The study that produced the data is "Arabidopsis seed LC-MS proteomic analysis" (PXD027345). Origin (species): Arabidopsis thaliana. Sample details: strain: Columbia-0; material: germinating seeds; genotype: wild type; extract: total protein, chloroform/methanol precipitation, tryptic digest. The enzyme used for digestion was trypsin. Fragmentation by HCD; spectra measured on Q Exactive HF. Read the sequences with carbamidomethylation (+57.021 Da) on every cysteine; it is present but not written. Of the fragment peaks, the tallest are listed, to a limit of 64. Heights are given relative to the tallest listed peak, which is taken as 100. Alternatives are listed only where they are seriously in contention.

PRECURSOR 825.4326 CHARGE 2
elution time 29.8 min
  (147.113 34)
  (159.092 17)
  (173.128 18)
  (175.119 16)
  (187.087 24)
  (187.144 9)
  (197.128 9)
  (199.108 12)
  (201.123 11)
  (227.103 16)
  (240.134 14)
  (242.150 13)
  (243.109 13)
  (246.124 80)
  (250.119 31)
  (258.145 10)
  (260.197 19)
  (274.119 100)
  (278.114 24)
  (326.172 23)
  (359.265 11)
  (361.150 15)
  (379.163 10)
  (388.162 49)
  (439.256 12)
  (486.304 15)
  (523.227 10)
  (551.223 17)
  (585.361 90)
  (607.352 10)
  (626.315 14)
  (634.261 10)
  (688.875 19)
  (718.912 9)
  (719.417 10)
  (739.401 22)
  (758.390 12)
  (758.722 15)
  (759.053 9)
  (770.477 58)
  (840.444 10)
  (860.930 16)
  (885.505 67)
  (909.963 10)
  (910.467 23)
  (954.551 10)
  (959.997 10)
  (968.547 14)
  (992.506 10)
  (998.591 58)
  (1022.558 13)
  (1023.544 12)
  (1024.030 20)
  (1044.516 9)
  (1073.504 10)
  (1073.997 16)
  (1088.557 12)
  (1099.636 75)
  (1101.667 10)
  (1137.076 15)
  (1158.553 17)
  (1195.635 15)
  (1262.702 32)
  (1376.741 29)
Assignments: 147.113 -> y1 +K | 260.197 -> y2 +I | 359.265 -> y3 +V | 585.361 -> y5 +PE | 770.477 -> y7 +GK | 885.505 -> y8 +D | 998.591 -> y9 +L | 1099.636 -> y10 +T | 1262.702 -> y11 +Y | 1376.741 -> y12 +N | 688.875 -> y12++ | 274.119 -> b2 +SW | 388.162 -> b3 +N | 551.223 -> b4 +Y | 634.261 -> b5-H2O | 246.124 -> a2 | 523.227 -> a4 | 199.108 -> int. PE-CO | 227.103 -> int. PE | 250.119 -> int. NY-CO | 278.114 -> int. NY | 326.172 -> int. PEV | 361.150 -> int. NYT-H2O | 379.163 -> int. NYT | 439.256 -> int. PEVI | 159.092 -> imm W
Call: SWNYTLDGKPEVIK
Match probability: 0.99
Mods: none
Elemental formula: C76H116N18O23
Calculated mass: 1648.8461 Da
Error: +2.8 ppm
Matched intensity: 65%
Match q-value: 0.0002
Neutral mass: 1648.851 Da
Stretches of unproven order: S1-W2, G8-K9, P10-E11